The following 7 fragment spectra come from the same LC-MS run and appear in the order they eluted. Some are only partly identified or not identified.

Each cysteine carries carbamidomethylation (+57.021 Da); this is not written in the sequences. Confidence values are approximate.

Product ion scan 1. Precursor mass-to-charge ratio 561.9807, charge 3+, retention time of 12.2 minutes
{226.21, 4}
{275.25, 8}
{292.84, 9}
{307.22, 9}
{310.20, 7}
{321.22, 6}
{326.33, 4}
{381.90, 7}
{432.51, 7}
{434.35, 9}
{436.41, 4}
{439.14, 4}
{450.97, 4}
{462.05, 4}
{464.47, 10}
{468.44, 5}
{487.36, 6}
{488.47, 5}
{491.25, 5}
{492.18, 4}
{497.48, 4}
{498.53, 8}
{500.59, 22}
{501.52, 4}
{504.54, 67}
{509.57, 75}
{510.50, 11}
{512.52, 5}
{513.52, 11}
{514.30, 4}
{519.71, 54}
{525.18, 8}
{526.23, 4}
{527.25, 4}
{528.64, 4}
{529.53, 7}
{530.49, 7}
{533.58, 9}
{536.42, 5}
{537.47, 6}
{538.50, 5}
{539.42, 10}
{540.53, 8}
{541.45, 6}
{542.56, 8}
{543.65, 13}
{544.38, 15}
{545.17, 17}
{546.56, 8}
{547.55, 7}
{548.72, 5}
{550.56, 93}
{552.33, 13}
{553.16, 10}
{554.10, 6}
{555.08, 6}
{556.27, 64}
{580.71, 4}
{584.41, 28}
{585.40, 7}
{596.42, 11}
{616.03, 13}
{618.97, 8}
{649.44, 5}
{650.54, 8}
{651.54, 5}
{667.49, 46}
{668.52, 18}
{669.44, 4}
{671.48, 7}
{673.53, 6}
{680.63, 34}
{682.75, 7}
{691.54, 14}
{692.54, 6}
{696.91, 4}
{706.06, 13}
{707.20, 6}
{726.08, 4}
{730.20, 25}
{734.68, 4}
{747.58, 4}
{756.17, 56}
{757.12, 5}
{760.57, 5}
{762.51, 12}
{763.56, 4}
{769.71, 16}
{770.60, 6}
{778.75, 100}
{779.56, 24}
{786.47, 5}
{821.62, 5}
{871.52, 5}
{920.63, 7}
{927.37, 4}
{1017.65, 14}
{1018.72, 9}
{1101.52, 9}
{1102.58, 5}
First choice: KPVEAAAPGTAEKLSSK (0.99)
Chemical formula: C73H126N20O25 | Calculated mass: 1682.9203 Da | Precursor error: -0.0 ppm
Peak labels:
- 226.21: b2
- 307.22: b3-H2O
- 321.22: y3
- 434.35: y4
- 500.59: y10-H2O 2+
- 509.57: y10 2+
- 513.52: b16 3+ or y16-H2O 3+
- 519.71: y16 3+
- 544.38: y5-H2O
- 545.17: y11 2+
- 556.27: parent-H2O 3+
- 596.42: b6
- 616.03: y13 2+
- 649.44: b7-H2O
- 667.49: b7
- 668.52: b7 13C
- 680.63: y14 2+
- 691.54: y6
- 692.54: y6 13C
- 726.08: b15 2+
- 730.20: y15 2+
- 762.51: y7
- 763.56: y7 13C
- 769.71: b16 2+ or y16-H2O 2+
- 778.75: y16 2+
- 821.62: b9
- 920.63: y9
- 1017.65: y10
- 1018.72: y10 13C

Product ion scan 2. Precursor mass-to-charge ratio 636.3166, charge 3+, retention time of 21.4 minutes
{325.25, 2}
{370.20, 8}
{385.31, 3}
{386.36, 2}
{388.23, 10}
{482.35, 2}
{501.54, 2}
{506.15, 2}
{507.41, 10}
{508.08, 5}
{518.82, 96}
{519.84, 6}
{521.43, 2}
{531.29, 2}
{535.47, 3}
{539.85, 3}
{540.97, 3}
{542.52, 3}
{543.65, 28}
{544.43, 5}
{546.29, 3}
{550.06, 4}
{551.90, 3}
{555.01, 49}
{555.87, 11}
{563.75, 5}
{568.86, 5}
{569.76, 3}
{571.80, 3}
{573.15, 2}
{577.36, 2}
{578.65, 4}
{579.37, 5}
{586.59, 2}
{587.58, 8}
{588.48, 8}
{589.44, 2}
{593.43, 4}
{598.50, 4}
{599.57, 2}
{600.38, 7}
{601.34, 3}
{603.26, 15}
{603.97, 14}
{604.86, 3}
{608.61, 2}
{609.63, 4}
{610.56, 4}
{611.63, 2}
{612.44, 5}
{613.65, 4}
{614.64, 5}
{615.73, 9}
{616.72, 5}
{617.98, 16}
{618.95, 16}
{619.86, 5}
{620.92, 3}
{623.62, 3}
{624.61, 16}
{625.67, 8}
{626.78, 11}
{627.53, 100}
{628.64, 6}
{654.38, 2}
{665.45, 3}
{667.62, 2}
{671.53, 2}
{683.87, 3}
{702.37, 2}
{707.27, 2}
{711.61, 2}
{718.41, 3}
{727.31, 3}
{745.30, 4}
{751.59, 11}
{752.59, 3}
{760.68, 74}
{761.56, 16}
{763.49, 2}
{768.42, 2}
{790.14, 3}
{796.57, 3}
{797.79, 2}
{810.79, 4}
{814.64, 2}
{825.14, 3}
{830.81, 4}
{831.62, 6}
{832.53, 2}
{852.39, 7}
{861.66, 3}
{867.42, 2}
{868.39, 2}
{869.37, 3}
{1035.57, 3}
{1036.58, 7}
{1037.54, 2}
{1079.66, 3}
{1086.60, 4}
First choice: GDSGAPGERGPPGTAGTPGLR (0.98)
Chemical formula: C78H127N27O29 | Calculated mass: 1905.9293 Da | Precursor error: -0.7 ppm
Peak labels:
- 370.20: b5-H2O
- 388.23: b5
- 507.41: y16 3+
- 600.38: y6
- 601.34: y6 13C
- 618.95: b14 2+ or y13 2+
- 751.59: y16-H2O 2+
- 760.68: y16 2+

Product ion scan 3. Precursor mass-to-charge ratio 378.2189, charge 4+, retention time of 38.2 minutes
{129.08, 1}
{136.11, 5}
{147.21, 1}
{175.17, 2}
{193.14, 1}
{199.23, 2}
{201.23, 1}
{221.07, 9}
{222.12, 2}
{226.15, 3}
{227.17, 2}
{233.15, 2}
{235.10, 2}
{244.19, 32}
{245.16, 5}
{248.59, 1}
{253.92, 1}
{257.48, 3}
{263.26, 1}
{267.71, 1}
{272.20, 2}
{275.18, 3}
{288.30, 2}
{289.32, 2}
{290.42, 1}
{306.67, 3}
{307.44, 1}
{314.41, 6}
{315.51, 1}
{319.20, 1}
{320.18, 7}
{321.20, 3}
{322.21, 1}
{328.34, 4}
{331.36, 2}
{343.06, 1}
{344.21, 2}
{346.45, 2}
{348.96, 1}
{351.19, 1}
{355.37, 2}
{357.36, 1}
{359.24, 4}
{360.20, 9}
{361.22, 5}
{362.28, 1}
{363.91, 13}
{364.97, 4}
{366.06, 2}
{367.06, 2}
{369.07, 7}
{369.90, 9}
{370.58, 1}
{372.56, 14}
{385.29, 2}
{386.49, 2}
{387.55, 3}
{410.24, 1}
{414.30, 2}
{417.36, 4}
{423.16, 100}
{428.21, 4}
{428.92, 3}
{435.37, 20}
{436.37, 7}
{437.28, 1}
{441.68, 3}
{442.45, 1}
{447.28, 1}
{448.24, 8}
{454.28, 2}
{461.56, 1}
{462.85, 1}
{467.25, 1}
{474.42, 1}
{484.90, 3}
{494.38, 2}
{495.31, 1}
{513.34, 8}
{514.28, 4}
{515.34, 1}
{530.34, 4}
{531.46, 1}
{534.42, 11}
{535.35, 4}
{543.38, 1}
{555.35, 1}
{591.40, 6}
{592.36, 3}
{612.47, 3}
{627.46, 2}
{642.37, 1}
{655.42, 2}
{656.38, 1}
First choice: QAWKLVSGPGTPLR (0.90)
Chemical formula: C69H112N20O18 | Calculated mass: 1508.8463 Da | Precursor error: +0.1 ppm
Peak labels:
- 288.30: y2
- 363.91: b6 2+
- 369.90: y11-H2O 3+ or y11-NH3 3+

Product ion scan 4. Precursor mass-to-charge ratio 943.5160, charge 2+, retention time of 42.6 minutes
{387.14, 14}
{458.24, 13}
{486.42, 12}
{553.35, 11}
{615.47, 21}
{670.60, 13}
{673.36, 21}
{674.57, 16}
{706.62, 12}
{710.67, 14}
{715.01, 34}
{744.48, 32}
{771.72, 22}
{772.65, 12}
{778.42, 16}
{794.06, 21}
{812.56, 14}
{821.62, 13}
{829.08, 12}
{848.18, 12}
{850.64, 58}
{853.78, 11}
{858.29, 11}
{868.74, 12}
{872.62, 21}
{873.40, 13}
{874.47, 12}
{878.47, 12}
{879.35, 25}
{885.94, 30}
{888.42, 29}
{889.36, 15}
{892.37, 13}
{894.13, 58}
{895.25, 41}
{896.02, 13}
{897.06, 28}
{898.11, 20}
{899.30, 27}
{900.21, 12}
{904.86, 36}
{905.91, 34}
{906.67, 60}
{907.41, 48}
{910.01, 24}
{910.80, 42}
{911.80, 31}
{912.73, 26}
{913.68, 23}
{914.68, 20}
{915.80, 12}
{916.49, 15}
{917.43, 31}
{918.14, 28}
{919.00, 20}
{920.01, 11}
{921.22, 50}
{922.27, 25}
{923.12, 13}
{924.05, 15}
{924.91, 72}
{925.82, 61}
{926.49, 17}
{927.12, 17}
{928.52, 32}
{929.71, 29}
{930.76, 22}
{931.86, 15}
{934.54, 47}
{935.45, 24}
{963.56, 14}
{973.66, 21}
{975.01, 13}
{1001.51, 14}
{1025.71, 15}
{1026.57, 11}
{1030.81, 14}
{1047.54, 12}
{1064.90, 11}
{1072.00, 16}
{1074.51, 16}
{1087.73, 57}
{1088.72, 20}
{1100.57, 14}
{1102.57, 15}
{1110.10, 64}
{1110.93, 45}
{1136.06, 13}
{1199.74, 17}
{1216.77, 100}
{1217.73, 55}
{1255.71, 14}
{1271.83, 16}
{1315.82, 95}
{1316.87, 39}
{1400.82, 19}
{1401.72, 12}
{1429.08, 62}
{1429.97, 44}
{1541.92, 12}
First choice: GESAILVENTKEEVIVR (0.99)
Chemical formula: C81H140N22O29 | Calculated mass: 1885.0157 Da | Precursor error: +0.9 ppm
Peak labels:
- 458.24: b5
- 486.42: y4
- 553.35: b6-H2O
- 615.47: y5
- 670.60: b7
- 715.01: y12 2+
- 744.48: y6
- 771.72: y13 2+
- 850.64: y15 2+
- 872.62: y7
- 934.54: parent-H2O 2+
- 973.66: y8
- 1087.73: y9
- 1088.72: y9 13C
- 1199.74: y10-NH3
- 1216.77: y10
- 1217.73: y10 13C
- 1271.83: b12
- 1315.82: y11
- 1316.87: y11 13C
- 1400.82: b13
- 1401.72: b13 13C
- 1429.08: y12
- 1429.97: y12 13C
- 1541.92: y13

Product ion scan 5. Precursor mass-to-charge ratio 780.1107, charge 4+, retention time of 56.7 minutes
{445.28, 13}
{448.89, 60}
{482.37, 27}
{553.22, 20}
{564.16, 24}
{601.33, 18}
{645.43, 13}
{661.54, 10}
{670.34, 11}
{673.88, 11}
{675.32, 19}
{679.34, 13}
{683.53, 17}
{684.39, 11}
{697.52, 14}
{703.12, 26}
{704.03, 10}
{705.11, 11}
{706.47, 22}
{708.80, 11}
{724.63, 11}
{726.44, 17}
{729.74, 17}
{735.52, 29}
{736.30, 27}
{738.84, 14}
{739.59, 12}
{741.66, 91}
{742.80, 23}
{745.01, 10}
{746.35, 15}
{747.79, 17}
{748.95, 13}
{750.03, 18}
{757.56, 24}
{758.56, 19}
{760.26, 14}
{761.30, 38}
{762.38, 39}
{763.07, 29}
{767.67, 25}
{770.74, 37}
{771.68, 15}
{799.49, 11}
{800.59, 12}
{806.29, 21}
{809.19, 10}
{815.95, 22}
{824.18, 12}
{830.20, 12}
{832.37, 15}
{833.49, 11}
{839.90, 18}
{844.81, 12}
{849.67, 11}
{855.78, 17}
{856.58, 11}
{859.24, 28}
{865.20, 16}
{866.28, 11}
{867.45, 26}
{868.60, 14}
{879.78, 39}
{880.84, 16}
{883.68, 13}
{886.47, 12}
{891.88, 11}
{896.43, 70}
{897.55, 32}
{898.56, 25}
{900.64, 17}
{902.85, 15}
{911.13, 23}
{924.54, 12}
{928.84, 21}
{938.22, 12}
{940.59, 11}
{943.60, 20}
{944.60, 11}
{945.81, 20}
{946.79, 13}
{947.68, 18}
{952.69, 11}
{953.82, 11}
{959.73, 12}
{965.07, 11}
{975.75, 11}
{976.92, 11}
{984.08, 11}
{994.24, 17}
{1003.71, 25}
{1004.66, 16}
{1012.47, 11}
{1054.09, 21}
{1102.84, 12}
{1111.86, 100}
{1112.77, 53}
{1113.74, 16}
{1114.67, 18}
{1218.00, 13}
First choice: GETLRTELPEKEVFSSSDTDPDMAFCR (0.99)
Chemical formula: C131H205N35O49S2 | Calculated mass: 3116.4067 Da | Precursor error: +2.2 ppm
Peak labels:
- 448.89: y7 2+
- 482.37: y3
- 553.22: y4
- 741.66: b20 3+ or b13 2+
- 745.01: y13 2+
- 799.49: y6
- 879.78: b24 3+
- 896.43: y7
- 897.55: y7 13C
- 900.64: b8
- 902.85: b16 2+
- 1003.71: b18 2+
- 1054.09: b19 2+
- 1111.86: b20 2+

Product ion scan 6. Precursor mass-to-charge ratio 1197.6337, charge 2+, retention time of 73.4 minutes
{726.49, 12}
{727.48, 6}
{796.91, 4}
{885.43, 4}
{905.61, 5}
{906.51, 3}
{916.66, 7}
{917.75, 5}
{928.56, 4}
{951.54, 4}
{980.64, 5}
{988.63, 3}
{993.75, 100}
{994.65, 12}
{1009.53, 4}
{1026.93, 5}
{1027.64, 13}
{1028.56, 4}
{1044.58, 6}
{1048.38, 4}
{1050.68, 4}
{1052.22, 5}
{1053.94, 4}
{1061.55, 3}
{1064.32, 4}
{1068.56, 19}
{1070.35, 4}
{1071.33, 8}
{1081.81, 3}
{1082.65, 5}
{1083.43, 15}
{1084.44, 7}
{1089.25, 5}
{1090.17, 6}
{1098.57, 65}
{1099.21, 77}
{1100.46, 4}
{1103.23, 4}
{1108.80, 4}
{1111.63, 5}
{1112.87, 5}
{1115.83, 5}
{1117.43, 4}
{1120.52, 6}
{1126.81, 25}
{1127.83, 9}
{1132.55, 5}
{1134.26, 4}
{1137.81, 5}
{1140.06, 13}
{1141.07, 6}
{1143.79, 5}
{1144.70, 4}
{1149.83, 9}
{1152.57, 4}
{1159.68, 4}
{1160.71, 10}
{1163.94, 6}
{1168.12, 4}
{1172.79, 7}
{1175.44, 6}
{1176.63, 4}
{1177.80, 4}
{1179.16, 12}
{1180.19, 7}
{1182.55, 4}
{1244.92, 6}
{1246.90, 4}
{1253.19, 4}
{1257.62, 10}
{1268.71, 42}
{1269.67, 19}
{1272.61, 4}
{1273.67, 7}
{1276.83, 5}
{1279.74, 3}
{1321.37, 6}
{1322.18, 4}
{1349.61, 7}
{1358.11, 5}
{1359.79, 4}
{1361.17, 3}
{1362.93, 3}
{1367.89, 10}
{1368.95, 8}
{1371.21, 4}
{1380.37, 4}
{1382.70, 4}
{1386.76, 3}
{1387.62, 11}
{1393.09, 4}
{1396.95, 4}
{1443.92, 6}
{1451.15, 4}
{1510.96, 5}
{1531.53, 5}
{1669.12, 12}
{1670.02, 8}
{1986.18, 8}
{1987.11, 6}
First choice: VVPLPGPPGAAGLPGSPGFPGPQGDR (0.90)
Chemical formula: C109H168N30O31 | Calculated mass: 2393.2492 Da | Precursor error: +1.5 ppm
Peak labels:
- 726.49: y7
- 727.48: y7 13C
- 993.75: y22 2+
- 1027.64: y10
- 1028.56: y10 13C
- 1098.57: y24 2+
- 1108.80: b13-H2O
- 1126.81: b13
- 1127.83: b13 13C
- 1268.71: y13
- 1269.67: y13 13C
- 1367.89: b16
- 1368.95: b16 13C
- 1669.12: b19
- 1670.02: b19 13C
- 1986.18: y22
- 1987.11: y22 13C

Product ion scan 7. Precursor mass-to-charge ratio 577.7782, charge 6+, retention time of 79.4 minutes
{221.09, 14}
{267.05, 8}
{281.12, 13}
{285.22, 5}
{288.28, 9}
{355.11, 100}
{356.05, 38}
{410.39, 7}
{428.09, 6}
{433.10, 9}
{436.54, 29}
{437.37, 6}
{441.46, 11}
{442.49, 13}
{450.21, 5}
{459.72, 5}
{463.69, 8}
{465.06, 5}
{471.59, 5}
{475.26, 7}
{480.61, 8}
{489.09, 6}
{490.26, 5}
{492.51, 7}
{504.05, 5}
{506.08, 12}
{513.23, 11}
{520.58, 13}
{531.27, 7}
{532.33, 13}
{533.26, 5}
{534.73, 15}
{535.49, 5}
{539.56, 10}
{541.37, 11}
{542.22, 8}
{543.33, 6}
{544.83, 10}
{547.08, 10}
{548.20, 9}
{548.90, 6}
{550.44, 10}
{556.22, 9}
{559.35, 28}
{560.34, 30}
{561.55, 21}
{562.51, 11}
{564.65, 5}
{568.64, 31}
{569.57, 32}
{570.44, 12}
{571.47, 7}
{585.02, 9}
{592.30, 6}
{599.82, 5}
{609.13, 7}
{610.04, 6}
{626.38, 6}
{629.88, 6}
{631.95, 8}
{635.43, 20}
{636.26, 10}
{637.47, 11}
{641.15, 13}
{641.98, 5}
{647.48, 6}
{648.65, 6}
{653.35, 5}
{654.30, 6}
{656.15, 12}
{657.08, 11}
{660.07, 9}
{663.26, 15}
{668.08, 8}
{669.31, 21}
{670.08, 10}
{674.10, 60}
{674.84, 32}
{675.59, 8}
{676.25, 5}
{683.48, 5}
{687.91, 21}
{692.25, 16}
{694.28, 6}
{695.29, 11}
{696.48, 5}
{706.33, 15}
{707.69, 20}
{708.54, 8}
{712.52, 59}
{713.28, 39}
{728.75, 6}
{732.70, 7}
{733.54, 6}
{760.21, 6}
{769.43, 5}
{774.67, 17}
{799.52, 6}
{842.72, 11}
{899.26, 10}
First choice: SSICILCANFWEEHKKQHLDASVSSSGSQR (0.60)
Peak labels:
- 355.11: y7 2+
- 534.73: y5
- 674.84: b6

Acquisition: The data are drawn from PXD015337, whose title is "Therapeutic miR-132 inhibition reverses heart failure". The origin of the sample is Rattus norvegicus. Sample conditions: material: neonatal rat cardiomyocytes, membrane protein fraction. Peptides were produced with trypsin as the protease. The data come from Orbitrap Fusion Lumos. Expect fragment mass errors of up to 0.5 m/z.